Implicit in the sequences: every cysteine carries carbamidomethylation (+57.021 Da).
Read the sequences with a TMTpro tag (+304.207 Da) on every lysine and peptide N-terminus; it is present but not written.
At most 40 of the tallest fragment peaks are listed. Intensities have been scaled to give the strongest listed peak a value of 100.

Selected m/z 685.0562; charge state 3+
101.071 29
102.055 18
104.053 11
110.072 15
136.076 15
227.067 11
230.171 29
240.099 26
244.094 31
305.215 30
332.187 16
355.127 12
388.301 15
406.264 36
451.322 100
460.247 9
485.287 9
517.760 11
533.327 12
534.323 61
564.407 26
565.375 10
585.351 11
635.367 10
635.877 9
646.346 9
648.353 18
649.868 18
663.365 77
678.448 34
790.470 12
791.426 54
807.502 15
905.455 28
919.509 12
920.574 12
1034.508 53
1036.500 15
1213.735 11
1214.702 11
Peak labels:
451.32 → y1
564.41 → y2
678.45 → y3
807.50 → y4
920.57 → y5
406.26 → b1
534.32 → b2
663.37 → b3
791.43 → b4
1034.51 → b6
790.47 → y4-NH3
646.35 → b3-NH3
635.37 → a3
244.09 → internal QD
101.07 → imm. Q
102.06 → imm. E
305.22 → cleaved tag
Candidates, best first:
1. TQEQQDVLENLK (99%)
Modified residues: only the fixed ones
Chemical formula: C76[13C]14H151N19[15N]4O30
Monoisotopic mass: 2052.1348 Da
Precursor mass error: +5.8 ppm
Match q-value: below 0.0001
Protein: Huntingtin-interacting protein 1 (Hip1, Q8VD75)
Organism: Mus musculus
Residues whose order the peaks leave open: Q5-D6

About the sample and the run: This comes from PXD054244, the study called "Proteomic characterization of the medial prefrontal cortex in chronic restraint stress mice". The sample comes from Mus musculus. Recorded for this sample: material: medial prefrontal cortex. Cleavage enzyme: trypsin. The mass spectrometer was Orbitrap Fusion Lumos.